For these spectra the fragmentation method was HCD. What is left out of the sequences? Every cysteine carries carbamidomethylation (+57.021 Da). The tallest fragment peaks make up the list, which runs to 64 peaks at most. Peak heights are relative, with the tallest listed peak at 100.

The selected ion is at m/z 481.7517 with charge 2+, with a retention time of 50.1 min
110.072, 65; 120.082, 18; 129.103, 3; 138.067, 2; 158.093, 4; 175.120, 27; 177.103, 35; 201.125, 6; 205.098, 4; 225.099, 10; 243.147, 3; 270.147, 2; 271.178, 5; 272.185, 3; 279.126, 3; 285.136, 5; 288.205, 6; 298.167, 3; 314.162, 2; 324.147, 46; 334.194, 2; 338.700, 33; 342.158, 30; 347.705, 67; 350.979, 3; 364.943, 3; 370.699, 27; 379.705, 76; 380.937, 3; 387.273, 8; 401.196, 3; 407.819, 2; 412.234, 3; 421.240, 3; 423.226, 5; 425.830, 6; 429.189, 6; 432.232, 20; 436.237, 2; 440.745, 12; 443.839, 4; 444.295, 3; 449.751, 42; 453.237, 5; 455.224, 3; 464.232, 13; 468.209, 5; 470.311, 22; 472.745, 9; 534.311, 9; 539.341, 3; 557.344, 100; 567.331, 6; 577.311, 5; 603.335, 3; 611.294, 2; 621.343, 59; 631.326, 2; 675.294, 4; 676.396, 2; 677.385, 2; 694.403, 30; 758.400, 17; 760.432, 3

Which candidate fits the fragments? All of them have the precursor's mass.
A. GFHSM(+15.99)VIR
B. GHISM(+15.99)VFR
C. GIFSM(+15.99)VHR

A (GFHSM(+15.99)VIR). Ion types: b and y; matched: 12 for A, 2 for B and 2 for C.

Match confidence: secure, 99%
Fragment ions: 557.344 (y5-CH4SO), 379.705 (y6++), 347.705 (y6-CH4SO++), 110.072 (imm H), 621.343 (y5), 324.147 (b3-H2O), 449.751 (precursor-CH4SO++), 177.103 (a2), 694.403 (y6-CH4SO), 342.158 (b3), 370.699 (y6-H2O++), 175.120 (y1), 470.311 (y4-CH4SO), 120.082 (imm F), 758.400 (y6), 225.099 (HS internal), 472.745 (precursor-H2O++), 534.311 (y4), 387.273 (y3), 288.205 (y2), 429.189 (b4), 285.136 (FH internal), 453.237 (y7++), 271.178 (y2-NH3), 675.294 (b6), 158.093 (y1-NH3), 205.098 (b2), 401.196 (a4), 421.240 (y7-CH4SO++), 603.335 (y5-H2O), 314.162 (a3), 611.294 (b6-CH4SO)